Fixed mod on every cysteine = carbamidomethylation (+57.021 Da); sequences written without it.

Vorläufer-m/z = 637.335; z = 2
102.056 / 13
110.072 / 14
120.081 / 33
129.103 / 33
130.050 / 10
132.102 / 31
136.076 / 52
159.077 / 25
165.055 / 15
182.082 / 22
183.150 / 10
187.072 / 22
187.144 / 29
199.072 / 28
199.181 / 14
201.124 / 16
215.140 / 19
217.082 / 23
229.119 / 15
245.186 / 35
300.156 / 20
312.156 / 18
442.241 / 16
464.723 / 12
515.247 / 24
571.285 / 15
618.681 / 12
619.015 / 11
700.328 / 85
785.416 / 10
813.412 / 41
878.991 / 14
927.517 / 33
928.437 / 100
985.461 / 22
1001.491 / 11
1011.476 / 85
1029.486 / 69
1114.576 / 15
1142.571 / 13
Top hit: IRGDEELDTLI (confidence 0.99)
Elemental formula: C54H92N14O21
Backbone bonds with an ion: 7 of 10
Measured neutral mass: 1272.655 Da
Cleavage: one end was not made by the enzyme
Stretches of unproven order: I1-D4
Annotation:
102.056 / 13 <imm(E)>
110.072 / 14 <?>
120.081 / 33 <?>
129.103 / 33 <?>
130.050 / 10 <?>
132.102 / 31 <y1>
136.076 / 52 <?>
159.077 / 25 <?>
165.055 / 15 <?>
182.082 / 22 <?>
183.150 / 10 <?>
187.072 / 22 <?>
187.144 / 29 <int TL-CO>
199.072 / 28 <int DT-H2O>
199.181 / 14 <?>
201.124 / 16 <int LD-CO>
215.140 / 19 <int TL>
217.082 / 23 <int DT>
229.119 / 15 <int LD>
245.186 / 35 <y2>
300.156 / 20 <?>
312.156 / 18 <?>
442.241 / 16 <b4>
464.723 / 12 <b8++>
515.247 / 24 <b9++>
571.285 / 15 <b5>
618.681 / 12 <?>
619.015 / 11 <?>
700.328 / 85 <b6>
785.416 / 10 <a7>
813.412 / 41 <b7>
878.991 / 14 <?>
927.517 / 33 <?>
928.437 / 100 <b8>
985.461 / 22 <?>
1001.491 / 11 <a9>
1011.476 / 85 <b9-H2O>
1029.486 / 69 <b9>
1114.576 / 15 <a10>
1142.571 / 13 <b10>

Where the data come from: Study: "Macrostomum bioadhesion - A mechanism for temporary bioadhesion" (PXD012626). The sample was prepared from Macrostomum lignano. Sample conditions: strain: DV1; material: tail tissue; extract: deglycosylated. The protein sample was treated with Lys-N for digestion. Instrument used: Q Exactive. Fragmentation used: HCD.